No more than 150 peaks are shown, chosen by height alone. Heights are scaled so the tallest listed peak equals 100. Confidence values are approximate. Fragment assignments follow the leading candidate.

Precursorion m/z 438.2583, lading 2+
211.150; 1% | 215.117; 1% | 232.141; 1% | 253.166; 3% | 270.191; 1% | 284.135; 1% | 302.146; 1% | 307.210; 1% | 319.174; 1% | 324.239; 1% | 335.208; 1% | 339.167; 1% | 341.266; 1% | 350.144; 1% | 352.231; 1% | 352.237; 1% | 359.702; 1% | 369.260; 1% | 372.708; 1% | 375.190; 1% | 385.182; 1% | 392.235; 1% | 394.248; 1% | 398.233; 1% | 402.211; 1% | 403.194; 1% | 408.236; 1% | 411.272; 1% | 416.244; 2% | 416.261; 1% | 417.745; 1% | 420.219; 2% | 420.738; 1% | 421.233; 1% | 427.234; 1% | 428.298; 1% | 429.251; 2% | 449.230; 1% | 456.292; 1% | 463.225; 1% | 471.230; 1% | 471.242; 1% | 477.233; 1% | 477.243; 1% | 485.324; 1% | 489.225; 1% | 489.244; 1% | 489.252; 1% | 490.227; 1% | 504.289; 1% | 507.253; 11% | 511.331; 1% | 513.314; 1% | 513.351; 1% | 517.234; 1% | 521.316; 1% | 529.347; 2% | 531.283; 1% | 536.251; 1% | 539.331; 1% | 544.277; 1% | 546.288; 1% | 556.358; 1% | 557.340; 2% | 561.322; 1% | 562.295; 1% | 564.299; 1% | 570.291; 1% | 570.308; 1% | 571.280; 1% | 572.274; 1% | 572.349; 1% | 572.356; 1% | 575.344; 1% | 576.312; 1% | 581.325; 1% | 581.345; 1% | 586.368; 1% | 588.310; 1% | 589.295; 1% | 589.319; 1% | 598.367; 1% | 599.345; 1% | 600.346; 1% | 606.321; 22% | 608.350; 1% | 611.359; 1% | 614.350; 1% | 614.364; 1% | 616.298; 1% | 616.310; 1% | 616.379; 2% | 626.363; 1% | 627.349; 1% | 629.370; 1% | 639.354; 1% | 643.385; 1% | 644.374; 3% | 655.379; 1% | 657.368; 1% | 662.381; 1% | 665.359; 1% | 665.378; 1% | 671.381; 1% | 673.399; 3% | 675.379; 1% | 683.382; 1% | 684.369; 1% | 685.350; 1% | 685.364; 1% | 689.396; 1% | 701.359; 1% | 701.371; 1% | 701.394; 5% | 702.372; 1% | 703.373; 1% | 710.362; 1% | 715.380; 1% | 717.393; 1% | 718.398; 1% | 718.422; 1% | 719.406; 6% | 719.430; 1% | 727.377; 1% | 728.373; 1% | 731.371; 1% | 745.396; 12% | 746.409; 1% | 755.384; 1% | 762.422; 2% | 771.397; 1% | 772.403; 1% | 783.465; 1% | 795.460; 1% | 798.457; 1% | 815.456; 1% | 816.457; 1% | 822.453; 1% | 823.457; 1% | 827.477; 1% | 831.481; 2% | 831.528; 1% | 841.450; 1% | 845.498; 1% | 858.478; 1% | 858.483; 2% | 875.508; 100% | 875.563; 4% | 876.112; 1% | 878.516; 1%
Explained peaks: 232.14 [y2 +GR], 319.17 [y3 +S], 420.22 [y4 +T], 507.25 [y5 +S], 606.32 [y6 +V], 762.42 [y7 +R], 270.19 [b2 +LR], 369.26 [b3 +V], 456.29 [b4 +S], 557.34 [b5 +T], 644.37 [b6 +S], 701.39 [b7 +G], 215.12 [y2-NH3], 302.15 [y3-NH3], 402.21 [y4-H2O], 403.19 [y4-NH3], 489.24 [y5-H2O], 588.31 [y6-H2O], 589.30 [y6-NH3], 745.40 [y7-NH3], 372.71 [y7-H2O++], 253.17 [b2-NH3], 352.24 [b3-NH3], 539.33 [b5-H2O], 626.36 [b6-H2O], 627.35 [b6-NH3], 683.38 [b7-H2O], 684.37 [b7-NH3], 341.27 [a3], 428.30 [a4], 529.35 [a5], 616.38 [a6], 673.40 [a7], 429.25 [parent-H2O++], 875.51 [parent], 375.19 [int(VSTS)]
Peptide candidates:
1. LRVSTSGR	99%
Modified residues: none
Molecular formula: C35H66N14O12
Explained intensity: 78%
Bonds covered: 7 of 7
From protein: Uncharacterized protein (D1632_06705, A0A3M7L999)
Organism: Chryseobacterium nematophagum
Neutral mass: 874.502 Da
Residues the ladder does not order: none

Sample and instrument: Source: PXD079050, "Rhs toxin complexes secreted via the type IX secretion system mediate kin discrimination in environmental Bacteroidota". Sample from Chryseobacterium nematophagum. Recorded for this sample: material: culture supernatant (secreted proteins); genotype: wild type; time: overnight culture; extract: TCA precipitation. The digestion used trypsin. The instrument was timsTOF HT.